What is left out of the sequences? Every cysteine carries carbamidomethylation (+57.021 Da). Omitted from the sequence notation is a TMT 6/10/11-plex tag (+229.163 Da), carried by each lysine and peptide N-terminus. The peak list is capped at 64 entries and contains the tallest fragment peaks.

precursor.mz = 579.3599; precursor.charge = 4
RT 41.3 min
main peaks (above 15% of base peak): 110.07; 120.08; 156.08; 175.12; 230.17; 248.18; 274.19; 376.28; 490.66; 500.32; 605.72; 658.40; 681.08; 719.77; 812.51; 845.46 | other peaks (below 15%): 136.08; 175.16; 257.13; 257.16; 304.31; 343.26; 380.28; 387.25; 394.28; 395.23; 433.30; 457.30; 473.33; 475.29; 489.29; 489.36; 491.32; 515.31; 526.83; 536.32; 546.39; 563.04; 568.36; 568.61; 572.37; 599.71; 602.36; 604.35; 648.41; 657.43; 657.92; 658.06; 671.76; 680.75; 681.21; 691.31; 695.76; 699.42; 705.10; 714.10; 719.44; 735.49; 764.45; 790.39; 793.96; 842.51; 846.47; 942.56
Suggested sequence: LSKPDLKPFTPEVR - 95%
Formula: C99[13C]12H183N22[15N]3O27 | Monoisotopic mass: 2313.4029 Da | Precursor error: +3.3 ppm | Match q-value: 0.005 | Observed mass: 2313.410 Da | Residues the ladder does not order: S2-K3, P4-D5, L6-K7, P8-T10, P11-E12
Ion assignments: Imm-F = 120.08, y1 = 175.12, intact tag = 230.17, y2-NH3 = 257.16, y2 = 274.19, b1 = 343.26, b3²⁺ = 394.28, b7³⁺ = 490.66, b5²⁺ = 500.32, b10³⁺ = 605.72, y13³⁺ = 658.06, y9²⁺ = 658.40, b12³⁺ = 681.08, b13³⁺ = 714.10, b7²⁺ = 735.49, y11²⁺ = 764.45, y7 = 845.46

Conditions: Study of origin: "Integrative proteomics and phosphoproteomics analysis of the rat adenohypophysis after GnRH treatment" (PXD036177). This one is from Rattus norvegicus. Sample details: material: adenohypophysis; multiplexed conditions: negative control and GnRH (gonadorelin) treated. Protein cleavage by trypsin. The fragmentation method was HCD, and the measurements were made on Q Exactive HF.